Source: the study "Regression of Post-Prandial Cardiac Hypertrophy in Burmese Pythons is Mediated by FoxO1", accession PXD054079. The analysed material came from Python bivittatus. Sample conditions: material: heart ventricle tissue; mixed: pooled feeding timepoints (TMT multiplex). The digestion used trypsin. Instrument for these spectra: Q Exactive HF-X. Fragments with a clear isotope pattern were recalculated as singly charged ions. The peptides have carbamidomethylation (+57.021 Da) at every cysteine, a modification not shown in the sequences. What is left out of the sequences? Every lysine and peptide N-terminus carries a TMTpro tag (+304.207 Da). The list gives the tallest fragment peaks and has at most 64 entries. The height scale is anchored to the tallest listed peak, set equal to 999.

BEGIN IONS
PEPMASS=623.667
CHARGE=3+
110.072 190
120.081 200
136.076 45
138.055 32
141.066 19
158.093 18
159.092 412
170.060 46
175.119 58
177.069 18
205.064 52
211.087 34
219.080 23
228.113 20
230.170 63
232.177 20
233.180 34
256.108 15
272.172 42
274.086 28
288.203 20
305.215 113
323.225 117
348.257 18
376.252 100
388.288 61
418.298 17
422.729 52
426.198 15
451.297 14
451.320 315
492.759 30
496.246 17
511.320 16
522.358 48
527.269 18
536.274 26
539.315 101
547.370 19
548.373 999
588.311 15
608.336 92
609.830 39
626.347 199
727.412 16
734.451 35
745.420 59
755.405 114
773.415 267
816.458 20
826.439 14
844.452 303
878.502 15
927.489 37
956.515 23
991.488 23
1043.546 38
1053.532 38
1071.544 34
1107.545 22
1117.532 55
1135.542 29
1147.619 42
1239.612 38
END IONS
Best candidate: AYSFAM(+15.99)GSWPK, 99%
PTMs: oxidation on M6
Monoisotopic mass: 1867.9788 Da
Matched intensity: 74%
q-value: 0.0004
Source protein: ERI1 exoribonuclease 3-like (LOC103066390, A0A9F2R6G6)
Order taken from the database: G7-S8
Assignments: 120.081 (imm(F)); 136.076 (imm(Y)); 159.092 (imm(W)); 177.069 (internal-M(+15.99)G-CO); 205.064 (internal-M(+15.99)G); 219.080 (internal-AM(+15.99)); 305.215 (cleaved tag); 348.257 (a1); 376.252 (b1); 451.320 (y1); 511.320 (a2); 539.315 (b2); 548.373 (y2); 608.336 (b3-H2O); 626.347 (b3); 734.451 (y3); 745.420 (a4); 755.405 (b4-H2O); 773.415 (b4); 816.458 (a5); 826.439 (b5-H2O); 844.452 (b5); 878.502 (y5); 927.489 (b6-CH4SO); 991.488 (b6); 1071.544 (b8-CH4SO); 1107.545 (a8); 1117.532 (b8-H2O); 1135.542 (b8)